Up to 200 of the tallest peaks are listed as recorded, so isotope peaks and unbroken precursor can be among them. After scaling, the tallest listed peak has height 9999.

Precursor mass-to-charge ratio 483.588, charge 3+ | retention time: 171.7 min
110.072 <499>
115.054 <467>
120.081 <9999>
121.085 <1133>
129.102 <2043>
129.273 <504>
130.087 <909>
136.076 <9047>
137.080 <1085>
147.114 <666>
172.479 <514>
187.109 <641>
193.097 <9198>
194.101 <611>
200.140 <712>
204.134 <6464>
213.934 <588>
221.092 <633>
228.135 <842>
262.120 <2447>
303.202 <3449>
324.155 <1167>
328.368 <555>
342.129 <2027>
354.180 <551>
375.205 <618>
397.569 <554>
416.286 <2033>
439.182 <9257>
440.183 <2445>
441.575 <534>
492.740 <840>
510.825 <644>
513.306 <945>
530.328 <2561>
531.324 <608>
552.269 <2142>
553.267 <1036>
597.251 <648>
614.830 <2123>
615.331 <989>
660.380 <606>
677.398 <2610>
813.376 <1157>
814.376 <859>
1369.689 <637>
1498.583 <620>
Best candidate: GYPPEDIFNLVGK
Reliability: 99%
Mods: none; Elemental formula: C68H101N15O20; Monoisotopic mass: 1447.7347 Da; Cleavages seen: 7 of 12; From protein: N-acetylneuraminate-9-phosphate synthase (NANS, Q9NR45); Position in protein: 321-333; Stretches of unproven order: G1-Y2, P3-I7
Assigned peaks:
120.081  imm(F)
121.085  imm(F) M+1
129.102  y1-H2O
130.087  y1-NH3
136.076  imm(Y)
137.080  imm(Y) M+1
147.114  y1
187.109  y2-NH3
193.097  a2
194.101  a2 M+1
200.140  NL-CO internal
204.134  y2
221.092  b2
228.135  NL internal
262.120  FN internal
303.202  y3
324.155  PPE internal
342.129  PED internal
375.205  IFN internal
416.286  y4
439.182  PPED internal
440.183  PPED internal M+1
513.306  y5-NH3
530.328  y5
552.269  PPEDI internal
553.267  PPEDI internal M+1
614.830  y11++
615.331  y11++ M+1
677.398  y6

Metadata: The sample was obtained from Homo sapiens. The sample: material: FFPE prostate tissue; extract: whole cell protein extract; method: super-SILAC spike-in, SAX fractionation, Q Exactive. Cleavage enzyme: trypsin. Fragmentation technique: HCD.